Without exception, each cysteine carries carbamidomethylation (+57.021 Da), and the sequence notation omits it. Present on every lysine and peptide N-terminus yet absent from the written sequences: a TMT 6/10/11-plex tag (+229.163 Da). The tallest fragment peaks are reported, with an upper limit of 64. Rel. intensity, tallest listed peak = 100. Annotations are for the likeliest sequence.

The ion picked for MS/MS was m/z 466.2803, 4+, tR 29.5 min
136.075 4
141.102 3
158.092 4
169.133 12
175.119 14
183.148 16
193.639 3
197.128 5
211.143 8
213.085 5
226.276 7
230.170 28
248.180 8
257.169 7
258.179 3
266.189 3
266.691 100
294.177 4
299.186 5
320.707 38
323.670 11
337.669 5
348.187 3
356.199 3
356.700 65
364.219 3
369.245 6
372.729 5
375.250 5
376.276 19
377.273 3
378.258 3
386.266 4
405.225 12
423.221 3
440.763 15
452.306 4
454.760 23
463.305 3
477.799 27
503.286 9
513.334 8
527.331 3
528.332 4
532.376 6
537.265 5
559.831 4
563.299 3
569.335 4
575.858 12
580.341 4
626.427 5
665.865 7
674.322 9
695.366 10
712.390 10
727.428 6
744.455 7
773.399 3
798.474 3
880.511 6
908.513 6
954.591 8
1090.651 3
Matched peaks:
y2²⁺: 266.691
b4²⁺: 356.700
intact tag: 230.170
y6²⁺: 477.799
b6²⁺: 454.760
internal-PI-CO: 183.148
y1: 175.119
b5²⁺: 405.225
y8²⁺: 575.858
internal-PV-CO: 169.133
b4-NH3: 695.366
b4: 712.390
b7²⁺: 503.286
internal-PI: 211.143
y6: 954.591
b10²⁺: 665.865
y4: 744.455
y2: 532.376
y4-NH3: 727.428
b6: 908.513
internal-PV: 197.128
b3²⁺: 299.186
y4²⁺: 372.729
internal-DP: 213.085
b8²⁺: 559.831
b1: 386.266
y1-NH3: 158.092
b3-NH3: 580.341
b4-NH3²⁺: 348.187
b1²⁺: 193.639
y7²⁺: 527.331
internal-PIPD: 423.221
y4-NH3²⁺: 364.219
y2-NH3²⁺: 258.179
Proposed peptides:
* RPNDPVPIPDKR [almost certain, 99%]
Modifications: only the fixed ones; Theoretical neutral mass: 1861.0940 Da; Bond coverage: 9 of 11; Organism: Homo sapiens; Stretches of unproven order: P2-N3, P9-D10

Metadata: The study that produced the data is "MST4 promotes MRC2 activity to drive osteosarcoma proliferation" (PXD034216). Taxonomy: Homo sapiens. The sample: strain: SaOS-2; material: osteosarcoma cells; tmt mix: MST4 overexpression and empty vector control, three replicates each. The peptides result from digestion with trypsin. Acquisition details: instrument Orbitrap Fusion, fragmentation HCD.